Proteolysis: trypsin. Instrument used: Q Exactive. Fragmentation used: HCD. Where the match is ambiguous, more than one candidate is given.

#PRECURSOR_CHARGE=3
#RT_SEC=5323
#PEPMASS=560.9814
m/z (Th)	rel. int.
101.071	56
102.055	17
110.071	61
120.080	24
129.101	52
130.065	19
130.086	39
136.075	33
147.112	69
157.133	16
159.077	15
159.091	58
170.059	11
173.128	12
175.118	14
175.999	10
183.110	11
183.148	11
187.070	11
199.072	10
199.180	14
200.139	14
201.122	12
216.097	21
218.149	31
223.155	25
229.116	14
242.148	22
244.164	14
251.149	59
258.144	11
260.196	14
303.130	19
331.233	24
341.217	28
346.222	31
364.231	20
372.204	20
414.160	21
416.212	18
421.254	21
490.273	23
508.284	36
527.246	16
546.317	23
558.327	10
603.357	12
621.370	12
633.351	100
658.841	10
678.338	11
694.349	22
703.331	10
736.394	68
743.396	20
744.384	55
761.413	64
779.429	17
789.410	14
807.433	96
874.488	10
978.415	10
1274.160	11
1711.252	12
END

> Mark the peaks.
147.112 (y1 +K); 218.149 (y2 +A); 331.233 (y3 +L); 546.317 (y5 +SQ); 633.351 (y6 +S); 761.413 (y7 +Q); 874.488 (y8 +L); 251.149 (b2 +HL); 364.231 (b3 +I); 421.254 (b4 +G); 508.284 (b5 +S); 621.370 (b6 +L); 736.394 (b7 +D); 807.433 (b8 +A); 129.101 (y1-18); 130.086 (y1-17); 200.139 (y2-18); 201.122 (y2-17); 743.396 (y7-18); 744.384 (y7-17); 372.204 (y7-18^2); 346.222 (b3-18); 490.273 (b5-18); 603.357 (b6-18); 789.410 (b8-18); 223.155 (a2); 159.077 (int. DA-28); 187.070 (int. DA); 216.097 (int. QS); 229.116 (int. LD); 242.148 (int. LQ); 258.144 (int. IGS); 303.130 (int. QSS); 416.212 (int. LQSS); 101.071 (imm. Q); 110.071 (imm. H)

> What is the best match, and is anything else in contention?
HLIGSLDALQSSQLAK 0.99

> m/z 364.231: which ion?
The ion b3 gives the peak at m/z 364.231; it corresponds to the first 3 residues (HLI), charge 1+.

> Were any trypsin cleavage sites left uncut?
It has none.

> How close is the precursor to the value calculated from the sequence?
We calculate m/z 560.9808, so the error is +1.0 ppm.

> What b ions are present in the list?
b2, b3, b4, b5, b6, b7 and b8.